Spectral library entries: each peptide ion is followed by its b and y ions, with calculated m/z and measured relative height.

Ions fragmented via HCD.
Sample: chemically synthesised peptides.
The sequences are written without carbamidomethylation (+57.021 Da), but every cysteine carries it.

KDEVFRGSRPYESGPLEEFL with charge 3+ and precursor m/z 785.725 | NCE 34
132.102	37	y1
244.129	4	b2
279.170	64	y2
373.172	2	b3
537.255	7	y4
538.286	2	b9 2+
668.344	3	b11 2+
718.856	4	y12 2+
732.865	11	b12 2+
762.372	3	y13 2+
775.410	4	b6
776.381	4	b13 2+
790.883	8	y14 2+
804.414	2	y7
804.892	68	b14 2+
832.431	3	b7
853.418	18	b15 2+
909.960	40	b16 2+
974.482	84	b17 2+
1039.003	100	b18 2+
1075.564	3	b9
1112.537	6	b19 2+
1114.037	2	y19 2+

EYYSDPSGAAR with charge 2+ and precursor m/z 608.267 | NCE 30
175.119	3	y1
246.156	2	y2
279.653	7	y6 2+
293.113	17	b2
374.215	3	y4
456.177	2	b3
461.247	5	y5
462.215	1	y9 2+
558.299	100	y6
673.326	16	y7
760.358	33	y8
923.422	27	y9

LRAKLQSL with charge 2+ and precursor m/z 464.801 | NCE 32
132.102	43	y1
219.134	79	y2
270.192	15	b2
291.708	12	b5 2+
341.230	15	b3
355.737	21	b6 2+
399.253	29	b7 2+
408.259	100	y7 2+
469.325	49	b4
582.409	52	b5
659.409	6	y6
710.467	82	b6
815.510	16	y7

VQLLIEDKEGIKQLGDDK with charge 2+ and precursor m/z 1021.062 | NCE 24
147.113	7	y1
228.134	22	b2
262.140	17	y2
341.218	23	b3
434.188	17	y4
454.302	18	b4
547.272	11	y5
567.386	15	b5
675.331	14	y6
696.429	8	b6
794.415	8	y14 2+
803.426	23	y7
811.456	14	b7
850.957	12	y15 2+
890.496	66	b16 2+
948.010	100	b17 2+
973.531	16	y9
1068.594	17	b9
1102.574	15	y10
1125.615	4	b10
1230.669	25	y11
1238.699	16	b11
1345.696	21	y12
1366.794	9	b12
1474.738	30	y13
1494.853	5	b13
1587.822	18	y14
1607.937	11	b14
1700.906	5	y15
1779.985	13	b16

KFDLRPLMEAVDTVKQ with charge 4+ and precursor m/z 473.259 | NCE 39
147.076	44	y1
238.147	6	y4 2+
275.171	100	y2
276.171	15	b2
330.695	6	b5 2+
374.240	26	y3
379.221	6	b6 2+
391.198	12	b3
435.763	35	b7 2+
475.287	26	y4
501.284	47	b8 2+
565.805	88	b9 2+
590.314	59	y5
601.324	41	b10 2+
660.383	18	b5
689.383	6	y6
708.371	3	b12 2+
757.436	6	b6
870.520	12	b7
1001.560	9	b8
1130.603	18	b9

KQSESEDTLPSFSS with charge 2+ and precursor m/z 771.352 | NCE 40
106.050	25	y1
193.082	100	y2
257.161	36	b2
340.150	32	y3
344.193	21	b3
427.182	4	y4
453.196	11	b8 2+
473.235	29	b4
524.235	75	y5
560.267	21	b5
689.310	36	b6
804.337	50	b7
905.385	54	b8
982.436	11	y9
1018.469	54	b9

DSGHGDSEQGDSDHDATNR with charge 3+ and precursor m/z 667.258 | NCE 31
175.119	8	y1
203.066	3	b2
260.088	1	b3
289.162	4	y2
357.170	47	y6 2+
390.210	9	y3
393.138	3	b8 2+
397.147	34	b4
414.683	9	y7 2+
454.168	13	b5
457.168	4	b9 2+
458.199	41	y8 2+
461.247	34	y4
485.678	1	b10 2+
515.713	7	y9 2+
543.192	2	b11 2+
544.224	17	y10 2+
569.195	16	b6
576.274	46	y5
608.253	13	y11 2+
656.227	15	b7
672.774	7	y12 2+
712.751	9	b14 2+
713.333	20	y6
716.290	28	y13 2+
770.264	13	b15 2+
773.804	19	y14 2+
785.270	21	b8
802.314	100	y15 2+
805.783	3	b16 2+
828.359	9	y7
856.307	3	b17 2+
870.844	8	y16 2+
899.355	7	y17 2+
913.328	11	b9
915.391	15	y8
970.350	4	b10
1030.418	5	y9
1085.377	11	b11
1087.440	15	y10
1172.409	3	b12
1215.499	3	y11
1287.436	9	b13

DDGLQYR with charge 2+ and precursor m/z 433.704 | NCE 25
175.119	11	y1
231.061	38	b2
288.083	39	b3
290.166	2	y4 2+
318.677	2	y5 2+
338.182	34	y2
376.190	2	y6 2+
401.167	5	b4
466.241	98	y3
579.325	17	y4
636.346	100	y5
751.373	4	y6

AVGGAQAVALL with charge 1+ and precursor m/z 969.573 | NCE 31
171.113	6	b2
228.134	3	b3
245.186	4	y2
285.156	8	b4
356.193	22	b5
484.251	49	b6
555.289	100	b7
654.357	42	b8
725.394	29	b9
838.478	7	b10

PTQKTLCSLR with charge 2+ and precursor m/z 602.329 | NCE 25
175.119	13	y1
199.108	16	b2
288.203	2	y2
327.166	23	b3
375.235	7	y3
439.250	7	y7 2+
455.261	25	b4
503.279	50	y8 2+
535.266	26	y4
553.803	85	y9 2+
556.309	12	b5
648.350	27	y5
669.393	5	b6
749.397	100	y6
829.424	6	b7
877.492	57	y7
1005.551	40	y8
1029.540	3	b9
1106.599	9	y9

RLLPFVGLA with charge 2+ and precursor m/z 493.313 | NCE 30
203.139	10	y2
240.668	3	b4 2+
260.160	4	y3
314.202	1	b5 2+
359.229	1	y4
363.737	7	b6 2+
383.277	11	b3
392.247	8	b7 2+
603.350	2	y6
627.398	38	b5
726.466	18	b6
783.488	100	b7
896.572	4	b8